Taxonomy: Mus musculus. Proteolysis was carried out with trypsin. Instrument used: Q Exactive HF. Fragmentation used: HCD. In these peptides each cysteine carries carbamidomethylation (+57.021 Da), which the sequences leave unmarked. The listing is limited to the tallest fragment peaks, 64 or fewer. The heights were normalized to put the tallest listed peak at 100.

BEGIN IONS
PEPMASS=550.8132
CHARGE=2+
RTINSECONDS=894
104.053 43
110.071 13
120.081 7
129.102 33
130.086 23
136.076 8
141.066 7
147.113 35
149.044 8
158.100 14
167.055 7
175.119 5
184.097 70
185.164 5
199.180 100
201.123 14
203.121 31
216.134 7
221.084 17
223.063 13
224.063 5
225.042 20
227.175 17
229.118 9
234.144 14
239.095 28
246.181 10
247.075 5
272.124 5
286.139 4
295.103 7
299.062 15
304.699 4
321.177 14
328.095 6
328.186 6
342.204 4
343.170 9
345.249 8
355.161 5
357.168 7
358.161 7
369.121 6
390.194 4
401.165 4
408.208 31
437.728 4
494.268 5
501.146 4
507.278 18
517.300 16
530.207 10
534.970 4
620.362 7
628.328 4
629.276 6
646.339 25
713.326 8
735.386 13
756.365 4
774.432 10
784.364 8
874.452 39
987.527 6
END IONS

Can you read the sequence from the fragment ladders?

Since the precursor at m/z 550.8132 has charge 2+, its neutral mass is 1099.612 Da.

y series | from C-terminus | start H2O + H+ (19.018):
y1 147.113: +128.095 = K
y2 246.181: +99.068 = V
y3 345.249: +99.068 = V
y5 517.300: +172.051 = a gap, perhaps D + G
y6 646.339: +129.039 = E
y? 874.452: +228.113 = a gap, perhaps D + L/I, or E + V, or M + P
y? 987.527: +113.075 = L/I
Gap from the last y ion to MH+: 113.09 = L/I

Reading the b ions from the N-terminus, with a proton (1.007) as the start:
b2 227.175: +226.168 = possibly L/I + L/I
b? 756.365: +529.190 = a stretch of undetermined residues
Last b -> MH+ - H2O (whole peptide): 326.24 = a stretch of undetermined residues

Result: LL(228.113 Da)E(172.051 Da)VVK, incomplete where a mass is shown. L is written for L/I.

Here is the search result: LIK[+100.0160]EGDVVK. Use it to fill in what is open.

228.113: K[+100.0160], 228.111 by calculation
172.051: GD, 172.048 by calculation
Whole peptide: calculated 1099.612 Da, measured 1099.612.

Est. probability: 0.99
Peak labels:
- 129.102: y1-18
- 130.086: y1-17
- 147.113: y1
- 199.180: a2
- 227.175: b2
- 246.181: y2
- 272.124: internal GDV
- 321.177: b5^2
- 345.249: y3
- 401.165: internal EGDV
- 437.728: y7^2
- 494.268: y8^2
- 517.300: y5
- 530.207: internal K[+100.0160]EGD
- 628.328: y6-18
- 646.339: y6
- 756.365: b6
- 874.452: y7
- 987.527: y8